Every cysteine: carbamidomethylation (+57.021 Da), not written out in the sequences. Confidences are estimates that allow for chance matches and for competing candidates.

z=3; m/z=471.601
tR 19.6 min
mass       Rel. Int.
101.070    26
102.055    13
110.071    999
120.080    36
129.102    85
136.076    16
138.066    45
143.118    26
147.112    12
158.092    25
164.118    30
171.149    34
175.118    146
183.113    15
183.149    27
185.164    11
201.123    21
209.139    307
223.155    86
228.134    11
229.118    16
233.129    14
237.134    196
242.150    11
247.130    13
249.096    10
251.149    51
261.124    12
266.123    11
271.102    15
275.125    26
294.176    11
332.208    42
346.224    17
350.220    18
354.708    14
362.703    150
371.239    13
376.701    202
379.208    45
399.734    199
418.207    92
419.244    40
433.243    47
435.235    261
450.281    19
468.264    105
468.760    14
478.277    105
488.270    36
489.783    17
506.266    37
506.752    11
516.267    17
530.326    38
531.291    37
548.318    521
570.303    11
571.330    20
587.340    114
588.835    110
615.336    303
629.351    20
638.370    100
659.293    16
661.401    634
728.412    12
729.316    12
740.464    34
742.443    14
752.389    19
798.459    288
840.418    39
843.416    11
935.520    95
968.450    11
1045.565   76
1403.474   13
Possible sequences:
1. HVLQHHILPYR (confidence 0.99)
Elemental formula: C66H101N21O14 | Share of listed intensity explained: 83% | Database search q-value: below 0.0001 | Precursor neutral mass: 1411.781 Da | Order taken from the database: P9-Y10
Marked peaks:
| m/z | ion |
|---|---|
| 101.070 | imm Q |
| 110.071 | imm H |
| 136.076 | imm Y |
| 158.092 | y1-NH3 |
| 175.118 | y1 |
| 209.139 | a2 |
| 223.155 | internal-HI-CO |
| 233.129 | internal-PY-CO |
| 237.134 | b2 |
| 242.150 | internal-LQ |
| 247.130 | internal-HH-CO |
| 251.149 | internal-HI |
| 261.124 | internal-PY |
| 266.123 | internal-QH |
| 275.125 | internal-HH |
| 332.208 | b3-H2O |
| 350.220 | b3 |
| 376.701 | b6^2 |
| 379.208 | internal-LQH |
| 399.734 | y6^2 |
| 418.207 | y3-NH3 |
| 433.243 | b7^2 |
| 435.235 | y3 |
| 450.281 | a4 |
| 468.264 | y7^2 |
| 478.277 | b4 |
| 489.783 | b8^2 |
| 516.267 | internal-LQHH |
| 531.291 | y4-NH3 |
| 548.318 | y4 |
| 587.340 | a5 |
| 588.835 | y9^2 |
| 615.336 | b5 |
| 638.370 | y10^2 |
| 661.401 | y5 |
| 752.389 | b6 |
| 798.459 | y6 |
| 935.520 | y7 |

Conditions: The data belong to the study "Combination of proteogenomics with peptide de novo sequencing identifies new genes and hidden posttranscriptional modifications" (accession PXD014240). The analysed material came from Sordaria macrospora. Peptides were produced with trypsin as the protease.